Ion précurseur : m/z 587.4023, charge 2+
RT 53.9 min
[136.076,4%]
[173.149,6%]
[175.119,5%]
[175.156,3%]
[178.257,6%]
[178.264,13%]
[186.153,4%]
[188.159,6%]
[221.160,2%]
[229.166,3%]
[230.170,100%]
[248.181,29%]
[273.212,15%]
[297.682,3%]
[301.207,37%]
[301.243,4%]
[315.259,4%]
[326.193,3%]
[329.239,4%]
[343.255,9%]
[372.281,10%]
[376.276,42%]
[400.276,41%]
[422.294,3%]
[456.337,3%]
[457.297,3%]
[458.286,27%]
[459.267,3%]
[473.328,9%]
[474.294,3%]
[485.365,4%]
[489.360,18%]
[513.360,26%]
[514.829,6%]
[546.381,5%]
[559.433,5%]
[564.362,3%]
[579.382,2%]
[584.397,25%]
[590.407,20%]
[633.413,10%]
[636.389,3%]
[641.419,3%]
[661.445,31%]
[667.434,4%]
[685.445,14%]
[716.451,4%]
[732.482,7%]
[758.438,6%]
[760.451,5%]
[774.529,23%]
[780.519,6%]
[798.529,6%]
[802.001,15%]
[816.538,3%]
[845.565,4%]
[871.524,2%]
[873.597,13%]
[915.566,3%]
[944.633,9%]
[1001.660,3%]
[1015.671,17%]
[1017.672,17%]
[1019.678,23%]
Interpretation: (+229.16)-AVIATLK(+229.16) - moderate, 70%; alternatively (+229.16)-AVIATIK(+229.16) - very weak, 25%
The I/L forms fit the peaks equally well.
Assigned peaks, taking the likeliest candidate: 230.170 [intact tag], 273.212 [a1], 301.207 [b1], 372.281 [a2], 376.276 [y1], 400.276 [b2], 485.365 [a3], 489.360 [y2], 513.360 [b3], 584.397 [b4], 590.407 [y3], 661.445 [y4], 667.434 [b5-18], 685.445 [b5], 774.529 [y5], 780.519 [b6-18], 798.529 [b6], 873.597 [y6]
Likely also present: (+229.16)-VNK(+229.16)DIVSGLK(+229.16)/3 at m/z 587.38, with 546.381 [y3], 633.413 [y4], 732.482 [y5], 845.565 [y6], 915.566 [b4]

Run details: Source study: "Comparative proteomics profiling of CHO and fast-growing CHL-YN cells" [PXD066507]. The biological material was derived from Cricetulus griseus. Recorded for this sample: tmt channels: CHO-K1-IgG cells, CHL-YN-IgG cells, lung tissue (triplicates); fraction: 23. Cleavage enzyme: trypsin. Recorded with HCD fragmentation (instrument: Orbitrap Fusion Lumos).